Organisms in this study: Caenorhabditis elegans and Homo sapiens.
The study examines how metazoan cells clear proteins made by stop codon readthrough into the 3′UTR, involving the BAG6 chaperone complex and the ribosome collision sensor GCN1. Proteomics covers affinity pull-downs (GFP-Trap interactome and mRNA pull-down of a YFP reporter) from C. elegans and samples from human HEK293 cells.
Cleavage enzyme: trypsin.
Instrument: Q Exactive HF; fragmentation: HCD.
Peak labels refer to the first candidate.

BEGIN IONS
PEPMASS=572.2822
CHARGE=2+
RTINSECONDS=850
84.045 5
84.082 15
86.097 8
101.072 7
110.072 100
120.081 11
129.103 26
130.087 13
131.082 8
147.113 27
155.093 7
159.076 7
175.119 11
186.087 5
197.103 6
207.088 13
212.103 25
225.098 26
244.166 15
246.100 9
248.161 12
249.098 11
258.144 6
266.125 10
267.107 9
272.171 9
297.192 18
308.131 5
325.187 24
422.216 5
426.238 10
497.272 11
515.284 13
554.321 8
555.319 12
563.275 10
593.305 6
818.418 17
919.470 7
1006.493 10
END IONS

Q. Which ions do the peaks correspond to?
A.
110.072: imm H
147.113: y_1
225.098: b_2
129.103: y_1-H2O
818.418: y_7
84.082: imm K-NH3
130.087: y_1-NH3
207.088: b_2-H2O
120.081: imm F
563.275: parent-H2O²⁺
1006.493: y_9
101.072: imm Q
919.470: y_8
593.305: y_5
197.103: a_2
186.087: int QG
84.045: imm Q-NH3

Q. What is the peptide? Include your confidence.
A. HSTPQNQGFK (99%)